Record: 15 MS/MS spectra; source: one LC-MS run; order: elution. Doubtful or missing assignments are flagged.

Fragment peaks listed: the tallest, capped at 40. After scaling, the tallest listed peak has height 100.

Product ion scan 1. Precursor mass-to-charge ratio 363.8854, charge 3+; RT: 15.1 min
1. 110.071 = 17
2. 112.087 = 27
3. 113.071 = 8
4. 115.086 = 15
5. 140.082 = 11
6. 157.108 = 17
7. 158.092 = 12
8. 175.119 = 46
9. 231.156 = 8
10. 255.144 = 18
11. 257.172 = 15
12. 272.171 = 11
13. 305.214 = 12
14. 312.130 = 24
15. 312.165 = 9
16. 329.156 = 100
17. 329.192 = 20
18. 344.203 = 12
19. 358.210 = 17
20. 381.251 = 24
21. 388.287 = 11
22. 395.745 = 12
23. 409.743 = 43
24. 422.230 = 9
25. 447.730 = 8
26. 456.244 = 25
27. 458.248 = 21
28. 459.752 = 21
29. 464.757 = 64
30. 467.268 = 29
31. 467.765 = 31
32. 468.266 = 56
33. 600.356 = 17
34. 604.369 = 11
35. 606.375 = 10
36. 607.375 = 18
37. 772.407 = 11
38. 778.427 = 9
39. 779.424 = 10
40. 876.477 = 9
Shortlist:
- RGDK[TMTpro]GPR [0.99]
Peak assignments:
329.156	b3
175.119	y1
409.743	b5++
112.087	imm R-NH3
381.251	y4++
312.130	b3-NH3
329.192	y3
255.144	y2-NH3
157.108	y1-H2O
358.210	precursor-NH3+++
158.092	y1-NH3
305.214	intact tag
272.171	y2
312.165	y3-NH3

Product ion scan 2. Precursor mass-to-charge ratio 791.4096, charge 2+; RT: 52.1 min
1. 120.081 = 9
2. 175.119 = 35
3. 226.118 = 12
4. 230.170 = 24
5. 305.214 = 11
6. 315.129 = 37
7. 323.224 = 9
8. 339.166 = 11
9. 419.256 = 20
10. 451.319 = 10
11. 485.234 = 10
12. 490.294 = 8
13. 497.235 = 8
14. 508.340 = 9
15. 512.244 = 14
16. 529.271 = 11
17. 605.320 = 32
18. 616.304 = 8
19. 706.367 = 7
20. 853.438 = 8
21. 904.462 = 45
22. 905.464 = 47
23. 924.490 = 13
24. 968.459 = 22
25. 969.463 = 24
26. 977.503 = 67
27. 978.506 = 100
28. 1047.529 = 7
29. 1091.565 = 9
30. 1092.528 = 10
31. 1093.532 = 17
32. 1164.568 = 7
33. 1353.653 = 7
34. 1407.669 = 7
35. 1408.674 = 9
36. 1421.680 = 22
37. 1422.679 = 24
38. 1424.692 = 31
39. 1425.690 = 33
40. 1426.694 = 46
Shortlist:
- [TMTpro]-NAN[Deamidated]TFISPQQ[Deamidated]R [0.75]
- [TMTpro]-NAN[Deamidated]TFISPQ[Deamidated]QR [0.25]
Same sequence; the site is what is uncertain.
Peak assignments, assuming the first:
977.503	y8
175.119	y1
605.320	b3
419.256	b1
512.244	y4-NH3
305.214	intact tag
529.271	y4
1092.528	y9
120.081	imm F
853.438	b5
616.304	y5
490.294	b2
706.367	b4

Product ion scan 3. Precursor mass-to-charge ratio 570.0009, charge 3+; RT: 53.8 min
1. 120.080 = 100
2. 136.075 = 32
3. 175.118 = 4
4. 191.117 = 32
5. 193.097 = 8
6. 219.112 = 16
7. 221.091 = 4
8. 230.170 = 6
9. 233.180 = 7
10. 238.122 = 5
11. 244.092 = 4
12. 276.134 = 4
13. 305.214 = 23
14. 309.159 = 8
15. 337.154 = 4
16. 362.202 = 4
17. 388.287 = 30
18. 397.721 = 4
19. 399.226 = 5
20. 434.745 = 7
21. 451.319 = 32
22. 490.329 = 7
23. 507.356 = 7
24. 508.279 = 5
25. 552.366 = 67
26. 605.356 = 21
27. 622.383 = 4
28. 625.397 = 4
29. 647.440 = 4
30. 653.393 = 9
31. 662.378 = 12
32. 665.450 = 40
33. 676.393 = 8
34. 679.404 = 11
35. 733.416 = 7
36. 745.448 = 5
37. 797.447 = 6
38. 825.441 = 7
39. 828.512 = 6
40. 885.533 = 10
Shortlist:
- FAGDK[TMTpro]GYLTK[TMTpro] [0.99]
Peak assignments:
120.080	imm F
552.366	y2
665.450	y3
191.117	a2
136.075	imm Y
451.319	y1
305.214	intact tag
605.356	int. GDK[TMTpro]
219.112	b2
662.378	int. GDK[TMTpro]G
885.533	y5
653.393	int. K[TMTpro]GY
676.393	int. AGDK[TMTpro]
193.097	int. GY-CO
490.329	int. K[TMTpro]G
828.512	y4
745.448	y8++
244.092	int. AGD
647.440	y3-H2O
276.134	b3
221.091	int. GY

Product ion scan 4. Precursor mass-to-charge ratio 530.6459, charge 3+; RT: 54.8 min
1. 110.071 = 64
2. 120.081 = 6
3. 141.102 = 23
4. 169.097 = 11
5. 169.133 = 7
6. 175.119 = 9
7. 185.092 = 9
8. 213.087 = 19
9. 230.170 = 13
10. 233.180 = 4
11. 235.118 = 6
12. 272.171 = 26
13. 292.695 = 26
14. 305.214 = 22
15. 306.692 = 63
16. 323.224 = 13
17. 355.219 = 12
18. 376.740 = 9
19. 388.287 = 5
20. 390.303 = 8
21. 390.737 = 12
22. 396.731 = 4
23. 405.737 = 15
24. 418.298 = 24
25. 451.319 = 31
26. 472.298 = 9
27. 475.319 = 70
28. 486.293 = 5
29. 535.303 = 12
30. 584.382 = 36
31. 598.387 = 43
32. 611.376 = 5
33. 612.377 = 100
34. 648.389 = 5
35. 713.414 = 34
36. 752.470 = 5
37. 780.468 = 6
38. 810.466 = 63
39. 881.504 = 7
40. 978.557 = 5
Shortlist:
- [TMTpro]-IGHPAPN[Deamidated]FK[TMTpro] [0.99]
Peak assignments:
612.377	b3
475.319	b2
110.071	imm H
810.466	y4
306.692	b3++
598.387	y2
584.382	a3
713.414	y3
451.319	y1
418.298	b1
141.102	int. PA-CO
305.214	intact tag
213.087	int. PN[Deamidated]
405.737	y4++
390.737	b5++
355.219	b4++
169.097	int. PA
185.092	int. PN[Deamidated]-CO
390.303	a1
881.504	y5
780.468	b5
120.081	imm F
235.118	int. HP
752.470	a5
978.557	y6

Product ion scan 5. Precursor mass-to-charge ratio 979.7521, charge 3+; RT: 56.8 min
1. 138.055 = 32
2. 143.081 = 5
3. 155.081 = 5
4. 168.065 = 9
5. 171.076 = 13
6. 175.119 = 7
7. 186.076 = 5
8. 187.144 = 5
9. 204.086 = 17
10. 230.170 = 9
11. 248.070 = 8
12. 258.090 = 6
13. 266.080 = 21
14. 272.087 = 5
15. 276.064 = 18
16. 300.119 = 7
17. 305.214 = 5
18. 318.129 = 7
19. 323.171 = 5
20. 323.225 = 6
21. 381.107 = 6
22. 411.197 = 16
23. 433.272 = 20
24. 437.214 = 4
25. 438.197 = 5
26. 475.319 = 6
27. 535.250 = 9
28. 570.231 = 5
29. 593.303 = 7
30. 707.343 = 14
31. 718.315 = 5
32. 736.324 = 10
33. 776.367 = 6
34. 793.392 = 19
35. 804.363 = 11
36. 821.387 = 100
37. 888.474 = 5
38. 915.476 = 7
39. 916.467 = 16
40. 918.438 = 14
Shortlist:
- [TMTpro]-QC[Carbamidomethyl]NNPPPQN[Deamidated]GGSPC[Carbamidomethyl]SGPASETLDC[Carbamidomethyl]S selected as M+1 [0.85]
Peak assignments:
821.387	b4
266.080	y2
433.272	b1
793.392	a4
276.064	int. DC[Carbamidomethyl]
918.438	b5
707.343	b3
804.363	b4-NH3
535.250	int. PPPQN[Deamidated]
248.070	y2-H2O
593.303	b2
300.119	int. SET-H2O
318.129	int. SET
258.090	int. PC[Carbamidomethyl]
381.107	y3
155.081	int. GP
305.214	intact tag
323.171	int. PPQ
438.197	int. PPQN[Deamidated]
570.231	int. PC[Carbamidomethyl]SGPA

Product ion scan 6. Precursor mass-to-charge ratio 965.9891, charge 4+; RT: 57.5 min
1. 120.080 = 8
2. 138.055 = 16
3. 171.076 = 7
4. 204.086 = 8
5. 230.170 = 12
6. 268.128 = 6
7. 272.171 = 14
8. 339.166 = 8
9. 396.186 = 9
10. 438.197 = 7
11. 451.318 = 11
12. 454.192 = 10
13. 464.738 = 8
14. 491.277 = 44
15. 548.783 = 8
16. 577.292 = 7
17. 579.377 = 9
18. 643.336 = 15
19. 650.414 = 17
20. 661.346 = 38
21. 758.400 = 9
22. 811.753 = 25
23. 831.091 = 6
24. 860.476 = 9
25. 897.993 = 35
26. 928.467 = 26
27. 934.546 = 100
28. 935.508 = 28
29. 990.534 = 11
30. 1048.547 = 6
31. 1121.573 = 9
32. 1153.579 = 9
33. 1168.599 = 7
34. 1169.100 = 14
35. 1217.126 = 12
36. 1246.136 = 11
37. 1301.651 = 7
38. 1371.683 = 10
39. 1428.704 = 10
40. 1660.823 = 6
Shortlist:
- [TMTpro]-GEP[Oxidation]GPP[Oxidation]GPAGFAGPP[Oxidation]GADGQP[Oxidation]GAK[TMTpro]GEP[Oxidation]GDAGAK[TMTpro] [0.40]
Peak assignments:
491.277	b2
661.346	b4
897.993	y13++
935.508	y7
928.467	b7
811.753	y20+++
650.414	y4
643.336	b4-H2O
1169.100	y19++ 13C
1217.126	y20++
990.534	y15++
451.318	y1
1428.704	b13
454.192	int. PP[Oxidation]GAD
1371.683	b12
860.476	int. P[Oxidation]GAK[TMTpro]GE
758.400	b5
1153.579	b10
579.377	y3
396.186	int. P[Oxidation]GPAG
1121.573	y9
120.080	imm F
339.166	int. P[Oxidation]GPA
171.076	int. P[Oxidation]G
438.197	int. P[Oxidation]GPP[Oxidation]G
1168.599	y19++
268.128	int. P[Oxidation]GP

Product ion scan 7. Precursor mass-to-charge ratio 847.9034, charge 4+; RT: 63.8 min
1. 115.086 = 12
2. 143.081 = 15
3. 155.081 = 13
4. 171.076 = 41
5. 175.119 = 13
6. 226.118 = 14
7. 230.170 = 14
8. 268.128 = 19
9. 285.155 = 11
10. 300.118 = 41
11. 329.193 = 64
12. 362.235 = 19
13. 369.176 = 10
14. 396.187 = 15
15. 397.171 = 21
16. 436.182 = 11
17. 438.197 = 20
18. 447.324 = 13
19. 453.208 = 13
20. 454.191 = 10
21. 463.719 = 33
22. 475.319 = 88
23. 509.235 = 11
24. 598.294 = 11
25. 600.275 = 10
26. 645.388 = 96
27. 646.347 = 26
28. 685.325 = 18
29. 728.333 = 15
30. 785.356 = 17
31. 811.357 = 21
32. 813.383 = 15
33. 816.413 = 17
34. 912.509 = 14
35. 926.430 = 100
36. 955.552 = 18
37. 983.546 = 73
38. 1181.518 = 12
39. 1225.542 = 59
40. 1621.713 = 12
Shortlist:
- [TMTpro]-GLP[Oxidation]GPP[Oxidation]GAP[Oxidation]GPQGFQGPP[Oxidation]GEP[Oxidation]GEPGASGPMGPR [0.20]
- [TMTpro]-GLP[Oxidation]GPP[Oxidation]GAP[Oxidation]GPQGFQGPP[Oxidation]GEPGEP[Oxidation]GASGPMGPR [0.10]
Same sequence; the site is what is uncertain.
Peak assignments, assuming the first:
645.388	b4
475.319	b2
983.546	b8
329.193	y3
300.118	int. P[Oxidation]GE
171.076	int. P[Oxidation]G
397.171	int. PP[Oxidation]GE
438.197	int. P[Oxidation]GPP[Oxidation]G
362.235	b1
268.128	int. P[Oxidation]GP
955.552	a8
396.187	int. P[Oxidation]GPQ
143.081	int. P[Oxidation]G-CO
226.118	int. PQ
912.509	b7
447.324	a2
175.119	y1
453.208	int. P[Oxidation]GPQG
155.081	int. GP
1621.713	y17
509.235	int. P[Oxidation]GPP[Oxidation]GA
454.191	int. P[Oxidation]GEPG
600.275	int. P[Oxidation]GPQGF

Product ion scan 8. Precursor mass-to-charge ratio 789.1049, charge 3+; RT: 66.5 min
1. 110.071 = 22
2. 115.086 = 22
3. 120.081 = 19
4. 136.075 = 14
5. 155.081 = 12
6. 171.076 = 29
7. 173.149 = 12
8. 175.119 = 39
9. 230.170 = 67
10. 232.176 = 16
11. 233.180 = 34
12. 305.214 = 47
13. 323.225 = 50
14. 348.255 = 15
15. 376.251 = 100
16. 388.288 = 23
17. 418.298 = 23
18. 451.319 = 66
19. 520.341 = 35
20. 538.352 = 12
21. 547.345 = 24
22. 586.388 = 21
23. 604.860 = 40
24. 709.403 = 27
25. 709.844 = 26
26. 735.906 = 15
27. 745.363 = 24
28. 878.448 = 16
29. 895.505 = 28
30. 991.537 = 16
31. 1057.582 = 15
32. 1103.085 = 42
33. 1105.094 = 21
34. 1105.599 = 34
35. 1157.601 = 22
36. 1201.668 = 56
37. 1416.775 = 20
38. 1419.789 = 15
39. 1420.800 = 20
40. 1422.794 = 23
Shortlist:
- [TMTpro]-LK[TMTpro]QN[Deamidated]DFN[Deamidated]SVEEK[TMTpro] [0.65]
- [TMTpro]-LK[TMTpro]Q[Deamidated]NDFN[Deamidated]SVEEK[TMTpro] [0.35]
Same sequence; the site is what is uncertain.
Peak assignments, assuming the first:
451.319	y1
305.214	intact tag
604.860	b5++
895.505	y5
709.403	y3
547.345	b4++
418.298	b1
1157.601	y7
120.081	imm F
735.906	b7++

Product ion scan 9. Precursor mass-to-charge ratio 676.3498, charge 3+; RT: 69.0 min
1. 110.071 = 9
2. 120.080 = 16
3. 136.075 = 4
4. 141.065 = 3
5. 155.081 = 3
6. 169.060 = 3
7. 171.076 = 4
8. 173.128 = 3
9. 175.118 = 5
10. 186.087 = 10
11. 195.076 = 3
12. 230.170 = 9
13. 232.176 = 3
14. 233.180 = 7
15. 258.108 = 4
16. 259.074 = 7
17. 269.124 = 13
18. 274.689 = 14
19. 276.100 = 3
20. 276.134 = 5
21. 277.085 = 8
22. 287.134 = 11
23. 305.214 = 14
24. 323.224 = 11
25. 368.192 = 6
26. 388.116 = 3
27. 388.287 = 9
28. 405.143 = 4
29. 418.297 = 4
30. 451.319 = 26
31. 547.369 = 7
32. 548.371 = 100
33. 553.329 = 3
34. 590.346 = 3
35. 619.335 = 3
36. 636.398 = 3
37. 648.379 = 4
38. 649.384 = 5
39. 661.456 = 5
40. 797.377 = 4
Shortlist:
- ANTVQEATFQM[Oxidation]ELPK[TMTpro] [0.70]
Peak assignments:
548.371	y2
451.319	y1
120.080	imm F
305.214	intact tag
274.689	y2++
269.124	b3-H2O
287.134	b3
186.087	b2
277.085	int. M[Oxidation]E
259.074	int. M[Oxidation]E-H2O
368.192	b4-H2O
661.456	y3
276.134	int. FQ
405.143	int. QM[Oxidation]E
797.377	b8-H2O
258.108	int. QE
169.060	b2-NH3
276.100	int. QM[Oxidation]

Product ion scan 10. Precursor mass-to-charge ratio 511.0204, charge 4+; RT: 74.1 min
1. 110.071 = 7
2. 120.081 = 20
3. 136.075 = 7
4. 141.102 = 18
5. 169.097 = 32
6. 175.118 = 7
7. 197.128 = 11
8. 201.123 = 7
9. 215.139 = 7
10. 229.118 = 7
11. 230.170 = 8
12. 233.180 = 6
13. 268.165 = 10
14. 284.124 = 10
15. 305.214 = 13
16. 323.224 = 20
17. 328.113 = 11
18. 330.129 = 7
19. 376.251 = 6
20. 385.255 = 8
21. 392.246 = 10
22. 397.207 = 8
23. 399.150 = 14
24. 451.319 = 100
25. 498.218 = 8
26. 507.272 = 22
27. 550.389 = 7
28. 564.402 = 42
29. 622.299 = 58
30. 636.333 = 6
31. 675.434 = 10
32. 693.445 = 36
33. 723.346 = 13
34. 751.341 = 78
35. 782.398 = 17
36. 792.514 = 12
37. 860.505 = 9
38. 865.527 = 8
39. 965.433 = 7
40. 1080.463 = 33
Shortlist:
- [TMTpro]-SDDEVDDPAVELK[TMTpro] selected as M+1 [0.99]
Peak assignments:
451.319	y1
751.341	b4
622.299	b3
564.402	y2
693.445	y3
1080.463	b7
169.097	int. PA
507.272	b2
141.102	int. PA-CO
399.150	int. DDPA
305.214	intact tag
723.346	a4
792.514	y4
328.113	int. DDP
392.246	b1
268.165	int. PAV
675.434	y3-H2O
284.124	int. DPA
397.207	int. PAVE
201.123	int. EV-CO
229.118	int. EV
330.129	int. VDD
965.433	b6

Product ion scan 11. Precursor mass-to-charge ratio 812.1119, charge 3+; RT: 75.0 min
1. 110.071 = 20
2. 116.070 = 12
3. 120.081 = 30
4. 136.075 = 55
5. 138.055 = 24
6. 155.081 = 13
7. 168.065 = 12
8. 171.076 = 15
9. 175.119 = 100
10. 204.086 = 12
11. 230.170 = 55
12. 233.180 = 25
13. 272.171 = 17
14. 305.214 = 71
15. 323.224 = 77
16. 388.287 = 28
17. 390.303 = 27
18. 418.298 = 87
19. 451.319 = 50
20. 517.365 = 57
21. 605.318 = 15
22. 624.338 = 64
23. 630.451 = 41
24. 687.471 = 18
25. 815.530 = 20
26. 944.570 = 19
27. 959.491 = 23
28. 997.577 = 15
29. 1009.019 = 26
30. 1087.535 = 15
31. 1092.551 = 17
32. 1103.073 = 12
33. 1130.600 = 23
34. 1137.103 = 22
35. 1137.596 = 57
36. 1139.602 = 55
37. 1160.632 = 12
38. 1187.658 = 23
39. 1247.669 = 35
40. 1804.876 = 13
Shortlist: not identified

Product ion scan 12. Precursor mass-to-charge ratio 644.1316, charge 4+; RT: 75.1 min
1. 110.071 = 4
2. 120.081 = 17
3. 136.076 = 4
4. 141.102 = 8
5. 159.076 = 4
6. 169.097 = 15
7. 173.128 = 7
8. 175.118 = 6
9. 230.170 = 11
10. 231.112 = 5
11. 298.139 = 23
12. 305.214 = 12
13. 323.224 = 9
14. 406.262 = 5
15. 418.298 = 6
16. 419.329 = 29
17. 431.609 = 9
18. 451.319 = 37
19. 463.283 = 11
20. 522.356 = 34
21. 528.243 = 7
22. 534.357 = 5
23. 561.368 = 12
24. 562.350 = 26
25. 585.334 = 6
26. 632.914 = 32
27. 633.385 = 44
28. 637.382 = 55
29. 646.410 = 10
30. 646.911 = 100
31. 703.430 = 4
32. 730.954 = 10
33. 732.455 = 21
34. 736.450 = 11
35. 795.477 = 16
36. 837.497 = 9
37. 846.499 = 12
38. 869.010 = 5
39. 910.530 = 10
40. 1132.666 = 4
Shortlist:
- [TMTpro]-TGVAVNK[TMTpro]PAE[Methyl]FTVDAK[TMTpro] [0.40]
Peak assignments:
637.382	y3
633.385	b4
451.319	y1
522.356	y2
562.350	b3
732.455	b5
120.081	imm F
795.477	b10++
169.097	int. PA
305.214	intact tag
846.499	b6
736.450	y4
463.283	b2
910.530	b12-H2O++
837.497	y5
141.102	int. PA-CO
534.357	a3
869.010	b11++
406.262	b1

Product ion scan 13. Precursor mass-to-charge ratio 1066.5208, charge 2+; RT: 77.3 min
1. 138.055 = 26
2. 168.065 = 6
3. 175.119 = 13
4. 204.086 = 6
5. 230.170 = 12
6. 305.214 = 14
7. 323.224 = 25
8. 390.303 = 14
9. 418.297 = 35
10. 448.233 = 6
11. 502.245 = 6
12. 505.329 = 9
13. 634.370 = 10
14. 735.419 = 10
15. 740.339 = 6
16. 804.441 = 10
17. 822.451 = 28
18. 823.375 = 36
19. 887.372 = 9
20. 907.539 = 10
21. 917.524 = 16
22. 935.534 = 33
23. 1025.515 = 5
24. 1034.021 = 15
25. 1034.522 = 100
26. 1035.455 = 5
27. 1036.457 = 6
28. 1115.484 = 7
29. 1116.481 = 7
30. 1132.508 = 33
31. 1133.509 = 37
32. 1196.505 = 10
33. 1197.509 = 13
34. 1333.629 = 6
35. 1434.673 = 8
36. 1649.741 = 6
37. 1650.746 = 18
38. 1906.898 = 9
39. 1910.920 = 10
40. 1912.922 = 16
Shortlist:
- [TMTpro]-ISETSLPPDM[Oxidation]YEC[Carbamidomethyl]LR selected as M+1 [0.98]
Peak assignments:
1034.522	precursor-CH4SO++ 13C
1133.509	y9-CH4SO 13C
823.375	y6-CH4SO
418.297	b1
1132.508	y9-CH4SO
935.534	b6
822.451	b5
1650.746	y14-CH4SO 13C
917.524	b6-H2O
1034.021	precursor-CH4SO++
305.214	intact tag
390.303	a1
1197.509	y9 13C
175.119	y1
1196.505	y9
804.441	b5-H2O
907.539	a6
735.419	b4
634.370	b3
505.329	b2
887.372	y6
1649.741	y14-CH4SO
448.233	y3
1036.457	y8-CH4SO 13C
740.339	y5
1035.455	y8-CH4SO

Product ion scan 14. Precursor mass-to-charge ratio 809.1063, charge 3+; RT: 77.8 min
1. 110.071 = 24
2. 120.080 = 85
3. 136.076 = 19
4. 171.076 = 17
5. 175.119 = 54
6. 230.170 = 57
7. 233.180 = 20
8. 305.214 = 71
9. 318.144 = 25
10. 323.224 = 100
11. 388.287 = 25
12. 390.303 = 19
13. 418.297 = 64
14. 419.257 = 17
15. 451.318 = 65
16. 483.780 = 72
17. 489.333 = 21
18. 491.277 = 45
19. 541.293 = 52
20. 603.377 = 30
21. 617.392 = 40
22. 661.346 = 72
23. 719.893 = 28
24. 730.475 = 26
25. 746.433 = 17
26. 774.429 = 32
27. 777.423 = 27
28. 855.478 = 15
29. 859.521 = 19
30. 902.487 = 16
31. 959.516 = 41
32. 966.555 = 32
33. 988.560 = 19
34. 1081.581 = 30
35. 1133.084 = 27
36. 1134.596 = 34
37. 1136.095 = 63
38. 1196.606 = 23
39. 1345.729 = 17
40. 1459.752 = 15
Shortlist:
- [TMTpro]-IAQLEEQLDN[Deamidated]ETK[TMTpro]ER [0.99]
Peak assignments:
483.780	y5++
305.214	intact tag
418.297	b1
175.119	y1
541.293	y6++
617.392	b3
966.555	y5
1081.581	y6
730.475	b4
1196.606	y7
489.333	b2
390.303	a1
859.521	b5
988.560	b6
419.257	y4++
1459.752	b10

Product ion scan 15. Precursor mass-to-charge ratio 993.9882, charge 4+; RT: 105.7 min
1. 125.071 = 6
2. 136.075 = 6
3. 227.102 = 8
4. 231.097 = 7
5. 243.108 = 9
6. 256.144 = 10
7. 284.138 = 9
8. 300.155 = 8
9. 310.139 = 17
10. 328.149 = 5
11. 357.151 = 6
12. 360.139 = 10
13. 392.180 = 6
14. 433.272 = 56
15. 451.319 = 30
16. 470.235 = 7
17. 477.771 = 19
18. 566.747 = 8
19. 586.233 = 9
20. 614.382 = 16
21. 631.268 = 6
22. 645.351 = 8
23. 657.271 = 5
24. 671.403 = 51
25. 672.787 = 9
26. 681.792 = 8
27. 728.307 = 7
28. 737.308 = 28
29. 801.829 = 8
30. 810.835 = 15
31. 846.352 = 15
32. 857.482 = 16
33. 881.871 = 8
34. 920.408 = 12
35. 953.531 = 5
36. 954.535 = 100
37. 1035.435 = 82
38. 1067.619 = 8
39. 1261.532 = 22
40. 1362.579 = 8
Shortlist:
- [TMTpro]-QPN[Deamidated]C[Carbamidomethyl]DDPETEEAALVAIDYINQNLPWGYK[TMTpro] [0.85]
Peak assignments:
954.535	y5
1035.435	b6
433.272	b1
671.403	y3
451.319	y1
1261.532	b8
477.771	y5++
310.139	int. PET-H2O
857.482	y4
614.382	y2
920.408	b5
360.139	int. ETE
256.144	int. PW-CO
586.233	int. PETEE
243.108	int. NQ
284.138	int. PW
1362.579	b9
300.155	int. AID
645.351	b3
227.102	int. PE
1067.619	y6
231.097	int. ET
470.235	int. INQN
357.151	int. NQN
136.075	imm Y
392.180	int. IDY
657.271	int. PETEEA
328.149	int. PET

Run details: Taxonomy: Homo sapiens. Protease used: trypsin. The instrument in this experiment was Orbitrap Exploris 480; ions were fragmented by HCD.